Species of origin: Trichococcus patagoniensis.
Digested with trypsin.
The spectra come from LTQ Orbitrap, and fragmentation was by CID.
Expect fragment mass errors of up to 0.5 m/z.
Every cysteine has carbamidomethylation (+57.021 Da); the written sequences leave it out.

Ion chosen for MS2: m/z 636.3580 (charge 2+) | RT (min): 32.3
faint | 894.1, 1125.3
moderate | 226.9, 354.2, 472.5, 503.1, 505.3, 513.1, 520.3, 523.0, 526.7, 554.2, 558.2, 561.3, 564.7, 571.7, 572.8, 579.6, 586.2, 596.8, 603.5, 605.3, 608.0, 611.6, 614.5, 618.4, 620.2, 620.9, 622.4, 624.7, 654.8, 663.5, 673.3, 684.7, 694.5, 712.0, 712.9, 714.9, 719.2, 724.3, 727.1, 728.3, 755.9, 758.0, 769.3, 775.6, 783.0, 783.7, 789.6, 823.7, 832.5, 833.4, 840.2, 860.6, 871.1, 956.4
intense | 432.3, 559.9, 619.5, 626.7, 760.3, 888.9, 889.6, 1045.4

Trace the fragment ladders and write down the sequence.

The precursor has m/z 636.3580 and charge 2+, which gives a neutral mass of 1270.701 Da.

y series, read from the C-terminus, beginning at water plus a proton (19.018):
y? 432.3: +413.3 = residues left unassigned
y? 503.1: +70.8 = A
y? 559.9: +56.8 = G
y? 673.3: +113.4 = L/I
y? 760.3: +87.0 = S
y? 888.9: +128.6 = E
y? 1045.4: +156.5 = tentatively R, or G + V, order unknown
From the last y ion to the whole peptide (MH+): 226.3 = tentatively E + P, or L/I + L/I, order unknown

b fragments, read from the N-terminus, starting with one proton (1.007):
b2 226.9: +225.9 = tentatively E + P, or L/I + L/I, order unknown
b? 769.3: +542.4 = residues left unassigned
b? 840.2: +70.9 = A
b? 1125.3: +285.1 = tentatively E + R, or V + W, order unknown
(MH+ - H2O) less the final b ion: 128.4 = K/Q

Putting the steps together: <225.9><156.5>ESLGA<285.1>(K/Q). This is not a full sequence. L = Leu or Ile.

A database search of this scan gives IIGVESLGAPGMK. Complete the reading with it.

- II: calculated 226.168, observed 225.9
- GV: calculated 156.090, observed 156.5
- PGM: calculated 285.115, observed 285.1
Its calculated mass is 1270.696 Da, and the precursor gives 1270.701.

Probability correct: 0.99
Peaks accounted for: 432.3 (y4), 503.1 (y5), 559.9 (y6), 673.3 (y7), 760.3 (y8), 888.9 (y9), 1045.4 (y11), 579.6 (y12++), 226.9 (b2), 769.3 (b8), 840.2 (b9), 1125.3 (b12)